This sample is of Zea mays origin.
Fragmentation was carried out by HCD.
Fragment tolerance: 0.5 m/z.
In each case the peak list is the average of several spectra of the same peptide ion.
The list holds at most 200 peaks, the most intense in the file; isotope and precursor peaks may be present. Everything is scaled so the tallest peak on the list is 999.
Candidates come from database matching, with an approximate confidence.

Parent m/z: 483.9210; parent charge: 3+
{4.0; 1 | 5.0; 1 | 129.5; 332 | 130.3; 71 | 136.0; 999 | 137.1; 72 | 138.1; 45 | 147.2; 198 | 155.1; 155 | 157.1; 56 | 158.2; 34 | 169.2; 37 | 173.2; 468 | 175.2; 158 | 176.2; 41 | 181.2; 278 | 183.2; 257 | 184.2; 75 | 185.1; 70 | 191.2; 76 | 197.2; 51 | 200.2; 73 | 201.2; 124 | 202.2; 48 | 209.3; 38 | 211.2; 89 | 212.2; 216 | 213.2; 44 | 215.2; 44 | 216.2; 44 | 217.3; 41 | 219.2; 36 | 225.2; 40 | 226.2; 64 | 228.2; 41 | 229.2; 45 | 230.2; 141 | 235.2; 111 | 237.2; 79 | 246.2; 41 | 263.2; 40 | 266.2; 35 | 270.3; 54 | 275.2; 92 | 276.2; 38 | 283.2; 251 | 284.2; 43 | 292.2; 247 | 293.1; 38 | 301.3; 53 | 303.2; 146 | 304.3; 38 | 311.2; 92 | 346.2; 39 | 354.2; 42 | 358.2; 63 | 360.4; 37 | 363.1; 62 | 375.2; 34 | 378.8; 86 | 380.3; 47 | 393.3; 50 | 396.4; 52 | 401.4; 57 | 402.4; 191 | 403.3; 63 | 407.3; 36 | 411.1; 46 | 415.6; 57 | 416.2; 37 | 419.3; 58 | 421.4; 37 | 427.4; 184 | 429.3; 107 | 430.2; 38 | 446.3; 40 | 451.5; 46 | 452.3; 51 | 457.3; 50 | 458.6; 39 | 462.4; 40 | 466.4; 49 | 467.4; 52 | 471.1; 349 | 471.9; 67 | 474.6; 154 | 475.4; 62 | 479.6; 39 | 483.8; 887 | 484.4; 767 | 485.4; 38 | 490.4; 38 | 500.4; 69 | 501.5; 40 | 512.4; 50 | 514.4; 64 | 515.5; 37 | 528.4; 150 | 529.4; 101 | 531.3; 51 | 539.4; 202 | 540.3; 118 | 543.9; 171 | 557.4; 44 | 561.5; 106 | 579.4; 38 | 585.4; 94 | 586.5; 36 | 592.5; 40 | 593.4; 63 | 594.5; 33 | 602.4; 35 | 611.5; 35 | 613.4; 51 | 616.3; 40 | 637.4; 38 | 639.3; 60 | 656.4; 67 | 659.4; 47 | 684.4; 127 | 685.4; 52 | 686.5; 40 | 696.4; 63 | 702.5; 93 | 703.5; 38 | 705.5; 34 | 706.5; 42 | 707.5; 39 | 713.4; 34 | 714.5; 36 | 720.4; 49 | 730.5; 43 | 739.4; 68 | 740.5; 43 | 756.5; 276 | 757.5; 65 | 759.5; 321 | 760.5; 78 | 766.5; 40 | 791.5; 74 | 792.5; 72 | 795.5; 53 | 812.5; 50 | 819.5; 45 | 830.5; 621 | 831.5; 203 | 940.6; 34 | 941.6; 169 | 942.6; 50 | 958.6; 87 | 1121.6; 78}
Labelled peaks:
* 136.0 = immonium Y
* 147.2 = y1+
* 212.2 = b3-H2O+
* 230.2 = b3+
* 246.2 = y2+
* 303.2 = y3+
* 311.2 = b4-H2O+
* 380.3 = y7++
* 402.4 = y4+
* 403.3 = y4+ isotope
* 539.4 = y5+
* 561.5 = y10++
* 684.4 = y6-H2O+
* 702.5 = y6+
* 703.5 = y6+ isotope
* 759.5 = y7+
* 760.5 = y7+ isotope
* 830.5 = y8+
* 831.5 = y8+ isotope
* 941.6 = y9-NH3+
* 942.6 = y9-NH3+ isotope
* 958.6 = y9+
* 1121.6 = y10+
Proposed peptide: GATVYQAGYHVGVK
Match confidence: very high
PTMs: none
Formula: C66H100N18O19
Theoretical neutral mass: 1448.7412 Da
Share of listed intensity explained: 28%
Order taken from the database: G1-T3